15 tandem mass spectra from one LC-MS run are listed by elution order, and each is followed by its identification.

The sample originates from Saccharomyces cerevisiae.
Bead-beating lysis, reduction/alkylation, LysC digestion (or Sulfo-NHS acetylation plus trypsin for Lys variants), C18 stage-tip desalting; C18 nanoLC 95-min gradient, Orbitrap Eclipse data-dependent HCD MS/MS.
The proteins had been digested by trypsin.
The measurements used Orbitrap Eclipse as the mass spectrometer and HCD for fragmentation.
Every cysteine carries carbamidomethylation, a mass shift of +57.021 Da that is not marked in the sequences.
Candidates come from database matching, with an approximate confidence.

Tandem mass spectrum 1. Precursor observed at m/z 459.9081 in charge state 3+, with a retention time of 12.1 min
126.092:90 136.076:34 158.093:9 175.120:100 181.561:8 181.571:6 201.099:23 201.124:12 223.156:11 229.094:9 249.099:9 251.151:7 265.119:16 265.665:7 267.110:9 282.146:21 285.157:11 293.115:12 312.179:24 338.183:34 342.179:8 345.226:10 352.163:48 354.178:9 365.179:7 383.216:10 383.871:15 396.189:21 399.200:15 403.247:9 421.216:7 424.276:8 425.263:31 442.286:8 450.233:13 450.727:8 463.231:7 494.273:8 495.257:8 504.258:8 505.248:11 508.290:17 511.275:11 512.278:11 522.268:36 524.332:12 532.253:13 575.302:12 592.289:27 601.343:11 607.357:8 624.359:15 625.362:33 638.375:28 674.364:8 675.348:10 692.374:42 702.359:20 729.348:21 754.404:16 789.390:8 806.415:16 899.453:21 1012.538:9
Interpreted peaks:
y1 +R 175.120
y4 +SK[Acetyl]C 592.289
y5 +H 729.348
y5(2+) 365.179
y6 +K[Acetyl] 899.453
y6(2+) 450.233
y7 +I 1012.538
y8(2+) +H 575.302
y8(3+) 383.871
y1-NH3 158.093
a2 201.124
a3 338.183
IK[Acetyl]HS internal 508.290
immonium K(ac)-NH3 126.092
Ranked matches:
  VEHIK[Acetyl]HSK[Acetyl]CR (0.90)
Chemical formula: C58H96N20O17S
Bonds covered: 6 of 9

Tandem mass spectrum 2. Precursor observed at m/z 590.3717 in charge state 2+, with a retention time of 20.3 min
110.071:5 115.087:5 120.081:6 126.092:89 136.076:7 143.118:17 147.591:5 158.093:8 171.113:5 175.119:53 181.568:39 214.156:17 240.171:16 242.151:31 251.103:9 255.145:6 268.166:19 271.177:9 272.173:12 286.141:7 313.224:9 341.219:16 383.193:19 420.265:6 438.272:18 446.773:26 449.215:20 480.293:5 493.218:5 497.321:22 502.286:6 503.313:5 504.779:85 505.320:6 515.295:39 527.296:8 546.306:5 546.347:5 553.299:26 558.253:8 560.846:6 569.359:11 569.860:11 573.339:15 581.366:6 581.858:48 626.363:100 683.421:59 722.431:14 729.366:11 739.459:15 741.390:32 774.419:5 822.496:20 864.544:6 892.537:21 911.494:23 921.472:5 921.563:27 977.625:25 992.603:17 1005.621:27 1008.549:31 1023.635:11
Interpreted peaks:
y1 +R 175.119
y5 683.421
y6(2+) +R 420.265
y8(2+) +AV 505.320
b2 +K[Acetyl]A 242.151
b3 +V 341.219
b4 +R 497.321
b6 +PQ 722.431
b7 +K[Acetyl] 892.537
b7(2+) 446.773
b8 +L 1005.621
b8(2+) 503.313
y1-NH3 158.093
y2-NH3 271.177
y6-NH3 822.496
y7-NH3 921.563
y8-NH3 992.603
b4-NH3 480.293
a1 143.118
a2 214.156
a3 313.224
a7 864.544
a8 977.625
p-H2O(2+) 581.366
p-NH3(2+) 581.858
immonium K(ac)-NH3 126.092
Ranked matches:
  K[Acetyl]AVRPQK[Acetyl]LR (0.90)
Chemical formula: C52H94N18O13
Bonds covered: 7 of 8
Taxon: Saccharomyces cerevisiae

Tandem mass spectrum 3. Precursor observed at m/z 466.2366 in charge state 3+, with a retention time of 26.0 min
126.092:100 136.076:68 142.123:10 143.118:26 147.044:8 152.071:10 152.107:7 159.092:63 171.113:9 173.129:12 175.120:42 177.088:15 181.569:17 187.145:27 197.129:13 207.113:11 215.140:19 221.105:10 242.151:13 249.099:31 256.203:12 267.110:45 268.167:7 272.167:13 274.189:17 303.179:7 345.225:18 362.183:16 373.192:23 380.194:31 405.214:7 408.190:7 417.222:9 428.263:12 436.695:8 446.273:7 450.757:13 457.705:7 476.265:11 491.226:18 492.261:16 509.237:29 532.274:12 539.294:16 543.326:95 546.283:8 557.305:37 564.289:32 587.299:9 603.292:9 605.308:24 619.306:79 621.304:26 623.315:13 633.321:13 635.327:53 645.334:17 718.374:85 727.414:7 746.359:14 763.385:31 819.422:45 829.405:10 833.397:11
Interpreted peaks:
y1 +R 175.120
y2 +K[Acetyl] 345.225
y3 +M[Oxidation] 492.261
y4 +E 621.304
b2 +EH 267.110
b3 +I 380.194
b4 +E 509.237
y3-CH4SO 428.263
y4-CH4SO 557.305
y4-H2O 603.292
y5-CH4SO 727.414
b2-H2O 249.099
b3-H2O 362.183
b4-H2O 491.226
immonium K(ac)-NH3 126.092
immonium K(ac) 143.118
Ranked matches:
  EHIEPK[Acetyl]EM[Oxidation]K[Acetyl]R (0.90)
Chemical formula: C59H97N17O20S
Bonds covered: 7 of 9
Taxon: Saccharomyces cerevisiae

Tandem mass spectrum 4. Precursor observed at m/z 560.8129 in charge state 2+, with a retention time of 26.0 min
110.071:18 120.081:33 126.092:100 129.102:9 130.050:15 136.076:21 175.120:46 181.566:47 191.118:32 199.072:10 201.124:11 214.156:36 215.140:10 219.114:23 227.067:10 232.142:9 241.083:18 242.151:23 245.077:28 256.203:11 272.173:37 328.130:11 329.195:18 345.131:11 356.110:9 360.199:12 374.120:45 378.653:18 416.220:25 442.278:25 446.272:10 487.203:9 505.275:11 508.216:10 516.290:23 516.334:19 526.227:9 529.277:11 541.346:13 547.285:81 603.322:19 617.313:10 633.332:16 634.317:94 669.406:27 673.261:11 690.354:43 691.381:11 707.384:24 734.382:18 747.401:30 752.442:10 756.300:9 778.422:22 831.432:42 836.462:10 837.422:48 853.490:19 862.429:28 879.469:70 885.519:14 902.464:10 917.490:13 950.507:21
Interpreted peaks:
y1 +R 175.120
y3 +K[Acetyl]T 446.272
y5 +FN 707.384
y6 +A 778.422
y7 +T 879.469
y8 +A 950.507
b2 +K[Acetyl]A 242.151
y5-NH3 690.354
a2 214.156
immonium F 120.081
immonium K(ac)-NH3 126.092
Ranked matches:
  K[Acetyl]ATAFNK[Acetyl]TR (0.90)
Chemical formula: C49H81N15O15
Bonds covered: 6 of 8

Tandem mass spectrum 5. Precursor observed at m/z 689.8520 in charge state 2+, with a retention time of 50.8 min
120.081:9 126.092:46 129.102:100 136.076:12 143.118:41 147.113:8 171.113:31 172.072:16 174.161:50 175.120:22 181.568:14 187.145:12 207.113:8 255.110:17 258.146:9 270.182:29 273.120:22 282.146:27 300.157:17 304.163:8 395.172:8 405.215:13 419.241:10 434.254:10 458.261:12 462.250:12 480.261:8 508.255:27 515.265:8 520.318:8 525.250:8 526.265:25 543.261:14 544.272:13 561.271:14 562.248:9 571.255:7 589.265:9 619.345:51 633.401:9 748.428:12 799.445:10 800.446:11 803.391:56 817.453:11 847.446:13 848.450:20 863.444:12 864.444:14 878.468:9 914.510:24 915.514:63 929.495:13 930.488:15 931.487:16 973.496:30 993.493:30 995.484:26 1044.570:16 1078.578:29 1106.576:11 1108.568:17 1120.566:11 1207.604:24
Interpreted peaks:
y1 +R 175.120
y2 +E 304.163
y4 +EE 562.248
y6 +LQ 803.391
y7 +K[Acetyl] 973.496
y8 +F 1120.566
y9 +S 1207.604
b2 +GI 171.113
b3 +S 258.146
b4 +F 405.215
b7-NH3 799.445
a2 143.118
immonium F 120.081
immonium K(ac)-NH3 126.092
b7-NH3+i 800.446
Ranked matches:
  GISFK[Acetyl]LQEEER at M+1 (0.90)
Chemical formula: C60H96N16O21
Bonds covered: 7 of 10

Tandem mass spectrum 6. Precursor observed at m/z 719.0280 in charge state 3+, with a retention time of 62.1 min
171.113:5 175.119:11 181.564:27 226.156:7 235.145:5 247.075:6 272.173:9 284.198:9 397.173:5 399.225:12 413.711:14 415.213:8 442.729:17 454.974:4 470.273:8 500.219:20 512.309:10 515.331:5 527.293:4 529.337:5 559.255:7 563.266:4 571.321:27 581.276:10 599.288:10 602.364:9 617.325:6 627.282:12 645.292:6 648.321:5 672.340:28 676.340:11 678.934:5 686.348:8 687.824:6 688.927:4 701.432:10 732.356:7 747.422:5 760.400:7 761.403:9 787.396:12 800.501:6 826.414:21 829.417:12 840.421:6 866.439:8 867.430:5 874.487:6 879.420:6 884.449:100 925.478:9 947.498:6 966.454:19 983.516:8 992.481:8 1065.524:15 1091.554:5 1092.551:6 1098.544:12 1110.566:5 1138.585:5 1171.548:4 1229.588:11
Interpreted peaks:
y1 +R 175.119
y2 +P 272.173
y4 +PT 470.273
y5 +T 571.321
y6 +D 686.348
y7 +T 787.396
y8 +P 884.449
y8(2+) 442.729
y9 +V 983.516
y10 +D 1098.544
y11 +M 1229.588
b2 +IK[Acetyl] 284.198
b3 +D 399.225
b4 +L 512.309
b5 +C 672.340
b7 +PG 826.414
b7(2+) 413.711
b8 +V 925.478
b10 +MD 1171.548
y8-H2O 866.439
y8-NH3 867.430
MD internal 247.075
PGVMD internal 500.219
K[Acetyl]DLC internal 559.255
PGVMDV internal 599.288
Ranked matches:
  IK[Acetyl]DLCPGVMDVPTDTPTPR at M+1 (0.85)
  [Acetyl]-IKDLCPGVMDVPTDTPTPR at M+1 (0.10)
Chemical formula: C92H152N24O31S2
Bonds covered: 15 of 18
Taxon: Saccharomyces cerevisiae

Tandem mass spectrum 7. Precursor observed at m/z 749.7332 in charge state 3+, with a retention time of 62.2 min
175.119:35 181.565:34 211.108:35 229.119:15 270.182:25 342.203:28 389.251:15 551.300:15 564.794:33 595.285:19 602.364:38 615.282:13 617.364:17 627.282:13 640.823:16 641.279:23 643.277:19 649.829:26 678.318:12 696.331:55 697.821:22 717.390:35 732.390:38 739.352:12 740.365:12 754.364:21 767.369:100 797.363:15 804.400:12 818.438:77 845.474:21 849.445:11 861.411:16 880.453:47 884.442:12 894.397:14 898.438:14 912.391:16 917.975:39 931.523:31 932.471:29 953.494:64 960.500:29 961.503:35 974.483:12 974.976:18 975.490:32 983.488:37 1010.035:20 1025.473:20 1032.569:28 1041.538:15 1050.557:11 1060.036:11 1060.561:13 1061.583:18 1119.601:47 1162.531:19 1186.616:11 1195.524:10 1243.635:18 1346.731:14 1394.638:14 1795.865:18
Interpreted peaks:
y1 +R 175.119
y3 +TI 389.251
y5 +LD 617.364
y7 +ID 845.474
y8 +D 960.500
y11 +GPQ[Deamidated] 1243.635
y16(2+) 932.471
b3 +GVI 270.182
y8+i 961.503
Ranked matches:
  GVILPHDTK[Acetyl]GPQ[Deamidated]DIDLDTIR at M+1 (0.90)
Chemical formula: C98H160N26O34
Bonds covered: 8 of 19
Taxon: Saccharomyces cerevisiae

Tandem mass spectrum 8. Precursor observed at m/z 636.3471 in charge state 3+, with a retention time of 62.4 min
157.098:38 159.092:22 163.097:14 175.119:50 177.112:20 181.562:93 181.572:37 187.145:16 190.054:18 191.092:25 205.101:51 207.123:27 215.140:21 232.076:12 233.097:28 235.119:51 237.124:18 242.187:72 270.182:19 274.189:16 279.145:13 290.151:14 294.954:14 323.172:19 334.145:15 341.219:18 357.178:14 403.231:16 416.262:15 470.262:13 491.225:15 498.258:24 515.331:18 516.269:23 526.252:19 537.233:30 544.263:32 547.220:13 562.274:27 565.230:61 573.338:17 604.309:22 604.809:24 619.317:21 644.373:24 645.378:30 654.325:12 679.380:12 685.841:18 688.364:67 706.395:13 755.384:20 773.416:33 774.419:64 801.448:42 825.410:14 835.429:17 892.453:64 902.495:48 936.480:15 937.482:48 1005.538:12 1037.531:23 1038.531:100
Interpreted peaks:
y1 +R 175.119
y2 +V 274.189
y3 +E 403.231
y4 +K[Acetyl] 573.338
y5 +D 688.364
y6 +L 801.448
y7 +T 902.495
b6 706.395
b7 +E 835.429
b8 +G 892.453
b9 +L 1005.538
Ranked matches:
  K[Acetyl]AHVDLEGLTLDK[Acetyl]EVR (0.85)
  another sequence or form (0.15)
Chemical formula: C83H139N23O28
Bonds covered: 10 of 15
Taxon: Saccharomyces cerevisiae

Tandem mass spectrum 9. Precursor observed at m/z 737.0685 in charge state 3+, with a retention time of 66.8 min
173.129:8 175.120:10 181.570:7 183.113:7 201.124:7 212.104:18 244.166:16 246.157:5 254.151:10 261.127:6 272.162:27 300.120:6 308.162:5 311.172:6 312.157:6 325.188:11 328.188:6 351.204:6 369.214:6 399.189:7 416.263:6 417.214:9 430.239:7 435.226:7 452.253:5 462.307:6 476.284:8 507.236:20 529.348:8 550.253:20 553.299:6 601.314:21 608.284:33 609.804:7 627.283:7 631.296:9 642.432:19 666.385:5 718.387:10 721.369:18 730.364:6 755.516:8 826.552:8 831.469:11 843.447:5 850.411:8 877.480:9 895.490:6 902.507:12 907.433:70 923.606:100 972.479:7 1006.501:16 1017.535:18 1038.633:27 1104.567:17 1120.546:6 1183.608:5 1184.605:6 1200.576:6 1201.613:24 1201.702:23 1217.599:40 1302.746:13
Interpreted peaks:
y1 +R 175.120
y4 +LTS 476.284
y6 +NQ 718.387
y7 +L 831.469
y8 +A 902.507
y9 +N[Deamidated] 1017.535
y10 +S 1104.567
y11 +P 1201.613
y11(2+) 601.314
b2 +NP 212.104
b3 +I 325.188
b8 895.490
y11-H2O 1183.608
b3-NH3 308.162
b8-H2O 877.480
PSN[Deamidated] internal 300.120
PTK[Acetyl]-H2O internal 351.204
PTK[Acetyl] internal 369.214
y11-H2O+i 1184.605
Ranked matches:
  NPIPTK[Acetyl]TTLPSN[Deamidated]ALNQLTSR (0.90)
Chemical formula: C95H161N27O33
Bonds covered: 11 of 19
Taxon: Saccharomyces cerevisiae

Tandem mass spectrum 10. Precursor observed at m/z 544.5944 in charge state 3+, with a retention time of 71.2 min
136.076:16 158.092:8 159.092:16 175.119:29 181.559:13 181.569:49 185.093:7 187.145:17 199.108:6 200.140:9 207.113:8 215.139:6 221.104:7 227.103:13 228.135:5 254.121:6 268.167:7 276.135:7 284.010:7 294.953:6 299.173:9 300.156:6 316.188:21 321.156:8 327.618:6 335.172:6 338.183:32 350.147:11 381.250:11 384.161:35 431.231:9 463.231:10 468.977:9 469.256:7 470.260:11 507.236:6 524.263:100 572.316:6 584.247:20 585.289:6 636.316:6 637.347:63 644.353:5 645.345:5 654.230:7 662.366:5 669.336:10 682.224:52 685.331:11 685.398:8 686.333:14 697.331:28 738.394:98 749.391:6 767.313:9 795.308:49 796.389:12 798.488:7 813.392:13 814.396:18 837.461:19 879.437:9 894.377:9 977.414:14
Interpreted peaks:
y1 +R 175.119
y2 +Y 338.183
y3 +W 524.263
y4 +L 637.347
y5 +T 738.394
y6 +V 837.461
b5 682.224
b6 +I 795.308
b7 +V 894.377
y1-NH3 158.092
y2-NH3 321.156
y3-NH3 507.236
y3-NH3(2+) 254.121
b5-H3PO4 584.247
b6-H3PO4 697.331
b8-H2O 977.414
a2 207.113
a5 654.230
a6 767.313
TL-CO internal 187.145
TL internal 215.139
immonium Y 136.076
immonium W 159.092
Ranked matches:
  AYT[Phospho]HEIVTLWYR (0.98)
Chemical formula: C74H107N18O22P
Bonds covered: 7 of 11
Taxon: Saccharomyces cerevisiae

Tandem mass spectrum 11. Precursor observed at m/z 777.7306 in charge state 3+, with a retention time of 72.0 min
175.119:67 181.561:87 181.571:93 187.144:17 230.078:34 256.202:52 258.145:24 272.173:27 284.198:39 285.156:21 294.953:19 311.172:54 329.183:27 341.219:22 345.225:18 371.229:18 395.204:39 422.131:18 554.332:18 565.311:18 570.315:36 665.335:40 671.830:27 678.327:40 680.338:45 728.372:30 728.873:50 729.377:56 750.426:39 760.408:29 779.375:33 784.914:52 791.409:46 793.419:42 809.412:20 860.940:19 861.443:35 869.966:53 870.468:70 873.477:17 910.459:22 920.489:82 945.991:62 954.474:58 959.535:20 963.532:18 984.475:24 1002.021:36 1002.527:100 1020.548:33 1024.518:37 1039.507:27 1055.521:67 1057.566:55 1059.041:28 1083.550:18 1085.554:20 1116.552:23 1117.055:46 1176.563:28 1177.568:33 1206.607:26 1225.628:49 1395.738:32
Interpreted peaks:
y1 +R 175.119
y3 +GI 345.225
y11(2+) 671.830
y12(2+) +I 728.372
y13(2+) +I 784.914
y14(2+) +K[Acetyl] 869.966
y15(2+) +T 920.489
y16(2+) +Y 1002.021
y17(2+) +N 1059.041
y18(2+) +N[Deamidated] 1116.552
y12(2+)+i 728.873
y12(2+)+2i 729.377
y14(2+)+i 870.468
y18(2+)+i 1117.055
Ranked matches:
  VN[Deamidated]NYTK[Acetyl]IIEAWDRPNEGIR (0.85)
  another sequence or form (0.15)
Chemical formula: C103H159N29O33
Bonds covered: 10 of 18
Taxon: Saccharomyces cerevisiae

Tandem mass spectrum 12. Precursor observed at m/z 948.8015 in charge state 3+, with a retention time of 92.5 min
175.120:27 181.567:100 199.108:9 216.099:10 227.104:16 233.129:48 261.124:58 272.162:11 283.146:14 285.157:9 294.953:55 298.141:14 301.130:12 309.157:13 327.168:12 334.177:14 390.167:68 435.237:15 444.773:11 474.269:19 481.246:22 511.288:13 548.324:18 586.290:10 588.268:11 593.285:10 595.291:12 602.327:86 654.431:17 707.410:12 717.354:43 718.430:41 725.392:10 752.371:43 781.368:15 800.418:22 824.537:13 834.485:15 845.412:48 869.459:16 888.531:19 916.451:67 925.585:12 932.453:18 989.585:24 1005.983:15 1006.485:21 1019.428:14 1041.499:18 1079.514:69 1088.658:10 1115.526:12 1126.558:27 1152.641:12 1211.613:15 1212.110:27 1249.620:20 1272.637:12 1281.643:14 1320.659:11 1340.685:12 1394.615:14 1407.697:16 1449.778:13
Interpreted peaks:
y1 +R 175.120
y3 +M[Oxidation]L 435.237
y4 +I 548.324
y6 +GI 718.430
y7 +K[Acetyl] 888.531
y7(2+) 444.773
y8 +T 989.585
y9 +Y 1152.641
y12 +PEA 1449.778
y12(2+) 725.392
b2 +NT 216.099
b6 588.268
b10 1019.428
b13 +IFD 1394.615
y6-CH4SO 654.431
y7-CH4SO 824.537
y8-CH4SO 925.585
Ranked matches:
  NTGIDSQTSDIFDPEAYTK[Acetyl]GIIM[Oxidation]LR at M+1 (0.90)
Chemical formula: C123H195N31O44S
Bonds covered: 11 of 24
Taxon: Saccharomyces cerevisiae

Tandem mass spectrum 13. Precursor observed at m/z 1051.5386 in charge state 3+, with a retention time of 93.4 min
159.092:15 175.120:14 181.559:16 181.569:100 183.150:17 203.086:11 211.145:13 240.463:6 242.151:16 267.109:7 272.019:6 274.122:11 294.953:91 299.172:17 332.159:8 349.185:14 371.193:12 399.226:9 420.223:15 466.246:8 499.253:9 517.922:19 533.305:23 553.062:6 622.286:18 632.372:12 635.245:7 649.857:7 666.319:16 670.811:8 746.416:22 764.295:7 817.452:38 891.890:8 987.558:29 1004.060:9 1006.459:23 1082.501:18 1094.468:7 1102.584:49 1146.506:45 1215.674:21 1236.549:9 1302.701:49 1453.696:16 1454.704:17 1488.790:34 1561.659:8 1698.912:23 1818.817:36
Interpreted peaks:
y1 +R 175.120
y3 +SS 349.185
y4 +A 420.223
y5 +L 533.305
y6 +V 632.372
y7 +N 746.416
y8 +A 817.452
y9 +K[Acetyl] 987.558
y10 +D 1102.584
y11 +L 1215.674
y12 +S 1302.701
y13 +W 1488.790
y15 +PI 1698.912
b2 +MA 203.086
b3 +A 274.122
b10 1146.506
b11(2+) +P 622.286
b12(2+) +P 670.811
b13 +L 1453.696
y3-NH3 332.159
PL-CO internal 183.150
PL internal 211.145
LQ internal 242.151
HE internal 267.109
LDK[Acetyl] internal 399.226
immonium W 159.092
b13+i 1454.704
Ranked matches:
  MAAFM[Oxidation]ALQHEPPLPIWSLDK[Acetyl]ANVLASSR at M+1 (0.90)
Chemical formula: C142H223N37O40S2
Bonds covered: 18 of 27
Taxon: Saccharomyces cerevisiae

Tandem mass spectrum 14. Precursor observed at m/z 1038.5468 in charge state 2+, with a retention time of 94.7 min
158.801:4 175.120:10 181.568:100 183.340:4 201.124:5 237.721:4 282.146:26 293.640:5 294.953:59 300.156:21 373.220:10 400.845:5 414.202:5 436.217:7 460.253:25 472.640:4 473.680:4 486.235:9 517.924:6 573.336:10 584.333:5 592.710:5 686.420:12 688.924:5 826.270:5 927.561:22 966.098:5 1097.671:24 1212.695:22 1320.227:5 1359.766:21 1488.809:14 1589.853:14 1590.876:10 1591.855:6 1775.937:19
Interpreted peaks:
y1 +R 175.120
y3 +PT 373.220
y4 +S 460.253
y5 +I 573.336
y6 +I 686.420
y9 +GAL 927.561
y11 +GL 1097.671
y12 +D 1212.695
y13 +F 1359.766
y14 +E 1488.809
y15 +T 1589.853
y16 +W 1775.937
b2 +EK[Acetyl] 300.156
b3 +W 486.235
b2-H2O 282.146
IS internal 201.124
Ranked matches:
  EK[Acetyl]WTEFDGLGALIISPTR at M+1 (0.98)
Chemical formula: C95H147N23O29
Bonds covered: 12 of 17
Taxon: Saccharomyces cerevisiae

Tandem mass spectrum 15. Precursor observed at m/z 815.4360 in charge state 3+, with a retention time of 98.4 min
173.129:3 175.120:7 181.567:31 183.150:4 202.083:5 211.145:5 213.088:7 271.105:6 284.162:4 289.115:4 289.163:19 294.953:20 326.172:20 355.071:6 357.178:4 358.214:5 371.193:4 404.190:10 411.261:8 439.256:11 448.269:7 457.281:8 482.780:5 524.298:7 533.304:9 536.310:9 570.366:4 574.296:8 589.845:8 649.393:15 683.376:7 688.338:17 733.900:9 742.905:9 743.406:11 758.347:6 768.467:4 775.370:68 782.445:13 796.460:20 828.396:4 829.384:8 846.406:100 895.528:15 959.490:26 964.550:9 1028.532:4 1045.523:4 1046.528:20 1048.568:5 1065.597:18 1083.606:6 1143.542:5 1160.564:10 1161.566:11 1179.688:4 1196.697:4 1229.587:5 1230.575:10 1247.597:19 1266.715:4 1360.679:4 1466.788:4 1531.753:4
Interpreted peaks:
y1 +R 175.120
y2 +N 289.163
y3 +D 404.190
y4 +K[Acetyl] 574.296
y5 +N 688.338
y6 +S 775.370
y7 +A 846.406
y8 +L 959.490
y9 +S 1046.528
y10 +N 1160.564
y11 +S 1247.597
y12 +L 1360.679
b2 +IP 211.145
b3 +D 326.172
b4 +L 439.256
b5 +P 536.310
b6 +I 649.393
b7 +F 796.460
b8 +V 895.528
b10 +ST 1083.606
b11 +L 1196.697
y6-NH3 758.347
y7-H2O 828.396
y7-NH3 829.384
y10-NH3 1143.542
y11-H2O 1229.587
y11-NH3 1230.575
y14-NH3 1531.753
b9-H2O 964.550
b10-H2O 1065.597
b14-H2O 1466.788
a2 183.150
a4 411.261
a7 768.467
SN internal 202.083
PD internal 213.088
SNS-H2O internal 271.105
SNS internal 289.115
PIF internal 358.214
PIFV internal 457.281
PDLPIF internal 683.376
y10+i 1161.566
Ranked matches:
  IPDLPIFVSTLSNSLASNK[Acetyl]DNR at M+1 (0.99)
Chemical formula: C107H175N29O36
Bonds covered: 19 of 21
Taxon: Saccharomyces cerevisiae